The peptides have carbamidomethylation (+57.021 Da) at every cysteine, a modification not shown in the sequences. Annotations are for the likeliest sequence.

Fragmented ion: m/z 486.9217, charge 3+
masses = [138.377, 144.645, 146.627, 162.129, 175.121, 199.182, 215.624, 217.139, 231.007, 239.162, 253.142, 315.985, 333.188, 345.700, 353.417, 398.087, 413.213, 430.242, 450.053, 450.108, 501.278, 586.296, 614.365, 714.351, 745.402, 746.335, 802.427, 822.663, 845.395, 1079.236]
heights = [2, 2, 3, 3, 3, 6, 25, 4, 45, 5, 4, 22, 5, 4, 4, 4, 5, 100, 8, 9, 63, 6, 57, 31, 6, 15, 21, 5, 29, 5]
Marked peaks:
175.121	y1 +R
333.188	y3 +GT
430.242	y4 +P
215.624	y4++
501.278	y5 +A
614.365	y6 +L
745.402	y7 +M
802.427	y8 +G
586.296	b6
714.351	b8 +AG
845.395	b9 +M
413.213	y4-NH3
ID: NKGASQAGMLAPGTR
ID confidence: 99%
Modified residues: none
Formula: C59H103N21O20S
Calculated monoisotopic mass: 1457.7409 Da
Precursor error: +1.6 ppm
Matched intensity: 70%
Taxon: Homo sapiens
Stretches of unproven order: N1-Q6, G13-T14

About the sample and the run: Taxon: Homo sapiens. The fragments were produced by HCD.